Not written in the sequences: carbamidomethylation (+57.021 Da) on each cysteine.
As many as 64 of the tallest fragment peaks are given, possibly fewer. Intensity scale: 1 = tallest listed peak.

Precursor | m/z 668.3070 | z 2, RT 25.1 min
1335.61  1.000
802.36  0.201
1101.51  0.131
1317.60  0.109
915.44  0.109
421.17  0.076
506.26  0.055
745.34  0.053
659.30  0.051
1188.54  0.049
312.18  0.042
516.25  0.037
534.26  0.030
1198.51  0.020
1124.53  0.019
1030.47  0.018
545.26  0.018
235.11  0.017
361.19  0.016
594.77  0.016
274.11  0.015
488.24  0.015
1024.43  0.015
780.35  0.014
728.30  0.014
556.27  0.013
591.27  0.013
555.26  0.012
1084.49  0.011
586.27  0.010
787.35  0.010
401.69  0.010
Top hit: FSADLGW(kyn)QDHR, probability 0.90
Formula: C58H82N18O19; Mass error: -0.7 ppm; Explained intensity: 88%; Backbone bonds with an ion: 8 of 10; Source protein: TonB-dependent receptor (CCNA_03023, A0A0H3CAJ6); Location: 250-260; Measured neutral mass: 1334.599 Da; Residues the ladder does not order: Q8-D9, H10-R11
Identified fragments: b_2 at 235.11, y_2 at 312.18, y_6 2+ at 401.69, b_4 at 421.17, a_5 at 506.26, b_5-H2O at 516.25, b_5 at 534.26, y_4 at 555.26, b_6 at 591.27, y_10 2+ at 594.77, prec-H2O 2+ at 659.30, y_5-NH3 at 728.30, y_5 at 745.34, y_6 at 802.36, y_7 at 915.44, b_9 at 1024.43, y_8 at 1030.47, y_9-NH3 at 1084.49, y_9 at 1101.51, y_10 at 1188.54, prec at 1335.61

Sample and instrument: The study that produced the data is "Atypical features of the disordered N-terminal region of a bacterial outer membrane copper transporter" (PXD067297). This sample is of Caulobacter vibrioides NA1000 origin. Sample conditions: strain: NA1000; medium: PYE. Enzyme: trypsin. For these measurements the instrument was timsTOF Pro.